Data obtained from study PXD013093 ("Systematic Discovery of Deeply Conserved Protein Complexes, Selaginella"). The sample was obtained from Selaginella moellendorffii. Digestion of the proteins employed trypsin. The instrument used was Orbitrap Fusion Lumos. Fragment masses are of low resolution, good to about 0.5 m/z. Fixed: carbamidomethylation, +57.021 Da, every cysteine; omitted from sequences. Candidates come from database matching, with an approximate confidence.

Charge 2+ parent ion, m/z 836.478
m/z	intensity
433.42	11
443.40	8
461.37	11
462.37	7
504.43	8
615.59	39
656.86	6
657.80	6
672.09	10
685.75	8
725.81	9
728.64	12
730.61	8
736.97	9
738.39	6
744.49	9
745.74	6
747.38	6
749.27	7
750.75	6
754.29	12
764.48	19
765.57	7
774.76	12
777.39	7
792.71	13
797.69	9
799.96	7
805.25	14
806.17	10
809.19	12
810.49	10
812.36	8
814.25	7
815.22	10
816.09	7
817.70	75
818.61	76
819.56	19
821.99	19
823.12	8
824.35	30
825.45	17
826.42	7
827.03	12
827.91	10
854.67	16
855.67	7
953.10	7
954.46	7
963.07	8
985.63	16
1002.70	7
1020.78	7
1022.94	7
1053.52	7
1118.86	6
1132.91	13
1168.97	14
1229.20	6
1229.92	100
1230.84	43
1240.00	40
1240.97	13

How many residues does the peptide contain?
It has 16 residues.

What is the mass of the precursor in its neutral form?
Neutral mass = 2 × (m/z − 1.00728) = 1670.941 Da.

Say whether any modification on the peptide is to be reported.
No, there is none to report.

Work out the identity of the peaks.
433.42 [y4]; 443.40 [b4]; 504.43 [y5]; 615.59 [y12^2+]; 672.09 [y13^2+]; 725.81 [b14^2+]; 728.64 [y14^2+]; 750.75 [b7]; 754.29 [b15^2+]; 1132.91 [y11]; 1168.97 [b11]; 1229.92 [y12]; 1230.84 [y12 isotope]; 1240.00 [b12]; 1240.97 [b12 isotope]

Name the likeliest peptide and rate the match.
1) TDILPPIHPALAPLGF [0.98]

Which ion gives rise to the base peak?
The peak at m/z 1229.92 is assigned to y12, which represents the last 12 residues (PPIHPALAPLGF), charge 1+.

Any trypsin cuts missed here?
No missed sites.